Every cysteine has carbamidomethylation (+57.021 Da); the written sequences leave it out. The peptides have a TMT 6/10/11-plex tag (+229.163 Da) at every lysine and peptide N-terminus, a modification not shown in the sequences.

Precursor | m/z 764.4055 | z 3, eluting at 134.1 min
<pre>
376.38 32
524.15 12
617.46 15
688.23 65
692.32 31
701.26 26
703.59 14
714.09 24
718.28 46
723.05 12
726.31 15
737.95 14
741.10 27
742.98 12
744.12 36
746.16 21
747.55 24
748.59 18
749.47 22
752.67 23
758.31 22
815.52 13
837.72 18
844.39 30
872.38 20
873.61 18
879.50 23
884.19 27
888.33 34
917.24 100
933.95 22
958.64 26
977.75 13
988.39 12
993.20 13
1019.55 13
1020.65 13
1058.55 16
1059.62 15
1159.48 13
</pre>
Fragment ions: 524.15 [y3], 758.31 [y5], 872.38 [y6], 1058.55 [y7], 1159.48 [y8], 988.39 [y15++], 692.32 [b4], 888.33 [b6], 1019.55 [b7], 617.46 [b9++], 977.75 [b14++], 742.98 [y11-H2O++]
ID: SLYVPVMITWNPHWYR, 99%
Elemental formula: C108[13C]4H160N25[15N]O24S; Precursor mass error: +1.0 ppm; Explained intensity: 23%; Bonds covered: 10 of 15; Organism: Homo sapiens; Residues whose order the peaks leave open: L2-V4, P5-V6, P12-H13, Y15-R16

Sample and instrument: The biological material was derived from Homo sapiens. Sample details: material: cells; health: high grade serous ovarian cancer; extract: acetyl-lysine peptide enrichment (acetylome); multiplexed conditions: cell line pairs (platinum-sensitive and resistant), carboplatin 8 h, 24 h or vehicle, plus bridge channel. Digestion protease: trypsin. Spectra were acquired by CID fragmentation; the instrument was Orbitrap Fusion. Fragments were measured at unit resolution, so match them within 0.5 m/z.